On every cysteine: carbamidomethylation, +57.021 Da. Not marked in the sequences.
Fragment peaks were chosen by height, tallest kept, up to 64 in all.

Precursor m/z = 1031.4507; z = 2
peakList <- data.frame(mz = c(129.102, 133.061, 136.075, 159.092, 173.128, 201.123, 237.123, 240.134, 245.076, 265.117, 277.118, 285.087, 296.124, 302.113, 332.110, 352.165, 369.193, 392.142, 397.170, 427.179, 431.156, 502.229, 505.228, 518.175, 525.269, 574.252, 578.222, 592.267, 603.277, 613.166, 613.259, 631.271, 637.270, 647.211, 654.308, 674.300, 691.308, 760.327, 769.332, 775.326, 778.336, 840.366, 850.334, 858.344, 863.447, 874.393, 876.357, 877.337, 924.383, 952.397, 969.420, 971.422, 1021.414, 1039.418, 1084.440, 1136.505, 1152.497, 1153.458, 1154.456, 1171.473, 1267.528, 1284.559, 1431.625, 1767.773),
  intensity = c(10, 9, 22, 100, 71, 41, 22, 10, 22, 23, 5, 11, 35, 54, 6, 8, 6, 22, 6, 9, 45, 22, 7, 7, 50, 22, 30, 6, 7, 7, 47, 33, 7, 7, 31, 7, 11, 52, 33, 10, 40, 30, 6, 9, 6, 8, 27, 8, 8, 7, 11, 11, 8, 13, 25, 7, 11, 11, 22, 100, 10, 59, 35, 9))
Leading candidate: SIWDEFISDEADEKTYN [99%]
Mods: none | Molecular formula: C91H128N20O35 | Theoretical neutral mass: 2060.8851 Da | Observed mass: 2060.887 Da
Ions assigned: y10 = 1171.473, Imm-W = 159.092, a2 = 173.128, y11 = 1284.559, int. WD = 302.113, b6-H2O = 760.327, y4 = 525.269, b5-H2O = 613.259, int. WDE = 431.156, b2 = 201.123, b6 = 778.336, y2 = 296.124, y12 = 1431.625, y6 = 769.332, b5 = 631.271, y5 = 654.308, int. WDEF = 578.222, y7 = 840.366, y9 = 1084.440, int. TY = 265.117, y10-NH3 = 1154.456, Imm-Y = 136.075, int. TY-CO = 237.123, int. DE = 245.076, b4 = 502.229, int. DEF = 392.142, y10-H2O = 1153.458, y8 = 969.420, y11-NH3 = 1267.528, y1 = 133.061, a5 = 603.277, int. DEFI = 505.228, b3-H2O = 369.193, y3 = 397.170, int. SDE = 332.110, int. EF = 277.118

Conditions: Material from Homo sapiens was analysed. Fragmentation: HCD.